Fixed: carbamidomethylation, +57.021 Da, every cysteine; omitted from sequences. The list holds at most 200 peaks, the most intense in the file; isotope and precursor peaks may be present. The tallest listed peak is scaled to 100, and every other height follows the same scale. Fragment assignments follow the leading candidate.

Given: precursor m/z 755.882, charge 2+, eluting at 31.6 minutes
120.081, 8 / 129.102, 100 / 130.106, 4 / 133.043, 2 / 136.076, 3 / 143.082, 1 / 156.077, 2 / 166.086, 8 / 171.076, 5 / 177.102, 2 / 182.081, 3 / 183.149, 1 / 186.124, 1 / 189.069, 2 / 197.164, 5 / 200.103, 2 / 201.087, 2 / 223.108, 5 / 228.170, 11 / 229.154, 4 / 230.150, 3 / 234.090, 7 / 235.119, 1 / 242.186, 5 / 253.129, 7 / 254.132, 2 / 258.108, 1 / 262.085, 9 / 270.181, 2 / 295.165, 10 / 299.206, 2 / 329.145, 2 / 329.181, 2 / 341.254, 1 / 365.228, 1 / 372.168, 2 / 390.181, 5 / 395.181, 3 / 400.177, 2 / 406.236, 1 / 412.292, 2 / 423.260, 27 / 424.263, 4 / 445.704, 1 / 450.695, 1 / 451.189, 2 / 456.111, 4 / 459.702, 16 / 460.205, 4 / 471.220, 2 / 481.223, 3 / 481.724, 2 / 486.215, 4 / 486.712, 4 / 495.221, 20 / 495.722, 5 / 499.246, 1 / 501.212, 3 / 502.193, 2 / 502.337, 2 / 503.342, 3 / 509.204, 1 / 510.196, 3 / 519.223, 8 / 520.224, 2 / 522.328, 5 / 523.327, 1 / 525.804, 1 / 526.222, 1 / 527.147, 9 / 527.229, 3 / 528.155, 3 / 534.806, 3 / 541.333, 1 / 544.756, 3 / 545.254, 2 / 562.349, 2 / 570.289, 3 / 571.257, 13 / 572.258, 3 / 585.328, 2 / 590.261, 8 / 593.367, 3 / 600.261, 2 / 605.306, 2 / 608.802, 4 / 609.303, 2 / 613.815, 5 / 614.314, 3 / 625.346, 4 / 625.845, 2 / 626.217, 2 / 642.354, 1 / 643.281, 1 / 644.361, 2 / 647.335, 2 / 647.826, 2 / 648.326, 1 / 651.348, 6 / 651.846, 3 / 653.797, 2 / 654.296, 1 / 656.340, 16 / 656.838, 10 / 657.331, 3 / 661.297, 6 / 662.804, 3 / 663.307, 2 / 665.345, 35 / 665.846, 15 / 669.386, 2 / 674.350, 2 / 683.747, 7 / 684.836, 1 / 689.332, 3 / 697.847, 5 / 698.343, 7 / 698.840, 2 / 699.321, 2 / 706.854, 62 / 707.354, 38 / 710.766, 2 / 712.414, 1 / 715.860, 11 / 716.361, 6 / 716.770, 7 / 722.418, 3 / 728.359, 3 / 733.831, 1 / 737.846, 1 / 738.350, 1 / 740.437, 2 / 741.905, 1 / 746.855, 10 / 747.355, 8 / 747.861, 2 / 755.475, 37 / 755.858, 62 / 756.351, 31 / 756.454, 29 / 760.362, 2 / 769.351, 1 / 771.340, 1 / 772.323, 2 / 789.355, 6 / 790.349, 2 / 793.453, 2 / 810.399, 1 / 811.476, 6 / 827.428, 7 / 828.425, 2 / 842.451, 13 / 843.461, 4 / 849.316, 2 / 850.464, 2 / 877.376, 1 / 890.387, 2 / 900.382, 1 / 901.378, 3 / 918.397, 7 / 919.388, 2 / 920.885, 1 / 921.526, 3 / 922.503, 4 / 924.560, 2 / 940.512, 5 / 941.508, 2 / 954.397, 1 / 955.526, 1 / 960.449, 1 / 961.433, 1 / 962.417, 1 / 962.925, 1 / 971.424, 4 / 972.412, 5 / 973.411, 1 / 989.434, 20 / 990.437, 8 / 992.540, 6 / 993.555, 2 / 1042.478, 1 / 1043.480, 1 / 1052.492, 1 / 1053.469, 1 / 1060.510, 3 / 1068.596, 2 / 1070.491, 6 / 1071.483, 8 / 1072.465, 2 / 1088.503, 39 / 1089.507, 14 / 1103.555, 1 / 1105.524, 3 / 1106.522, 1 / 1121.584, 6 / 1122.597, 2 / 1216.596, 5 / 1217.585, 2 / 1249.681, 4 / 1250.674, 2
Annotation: b10 1088.503 | b12++ 665.345 | y3 423.260 | b9++ 495.221 | b9 989.434 | b8++ 459.702 | b12-H2O++ 656.340 | b12++ isotope 665.846 | b10 isotope 1089.507 | int VK 228.170 | y2 295.165 | b12-H2O++ isotope 656.838 | b2 262.085 | b10-NH3 1071.483 | b5 590.261 | b4 519.223 | b9 isotope 990.437 | b8 918.397 | a2 234.090 | y10 1121.584 | b6 661.297 | b10-H2O 1070.491 | b7 789.355 | y9 992.540 | b9++ isotope 495.722 | b9-NH3 972.412 | b11 1216.596 | y4 522.328 | int KL 242.186 | b3 390.181 | b11++ 608.802 | y3 isotope 424.263 | b8++ isotope 460.205 | y11++ 625.346 | y11 1249.681 | b9-H2O 971.424 | b9-H2O++ 486.215 | b9-H2O++ isotope 486.712 | a10 1060.510 | int TK 230.150 | y1 182.081 | b10++ 544.756 | Imm-Y 136.076 | b4-H2O 501.212 | b8-NH3 901.378 | y5 593.367 | b7++ 395.181 | y11++ isotope 625.845 | int AVKL 412.292 | y10 isotope 1122.597 | b4-NH3 502.193 | b7-NH3 772.323 | y11 isotope 1250.674 | b10++ isotope 545.254 | a1 133.043 | b3-H2O 372.168 | b8-NH3++ 451.189 | int AQ 200.103 | int AQE 329.145 | int AVK 299.206 | b11++ isotope 609.303 | int KEA 329.181 | int EA 201.087 | b4 isotope 520.224 | y7 850.464 | int VKL 341.254 | b9-NH3 isotope 973.411 | y4 isotope 523.327 | b8-H2O 900.382 | b8-H2O++ 450.695 | b6-H2O 643.281 | b7-H2O 771.340 | y3-NH3 406.236 | int QE 258.108 | int AA 143.082
Best match: CTKEAAQEAVKLY [0.99]
Formula: C65H107N17O22S
Cleavages seen: 11 of 12
Source protein: Heterogeneous nuclear ribonucleoprotein Q (SYNCRIP, O60506)
Residues: 211-223
Protein's organism: Homo sapiens
Observed mass: 1509.749 Da
Order taken from the database: C1-T2

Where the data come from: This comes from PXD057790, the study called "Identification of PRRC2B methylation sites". Source species: Homo sapiens. Experimental condition: strain: HEK 293T; extract: chymotrypsin digest. Digestion of the proteins employed chymotrypsin. The peptide ions were fragmented by HCD; the mass spectrometer was Q Exactive.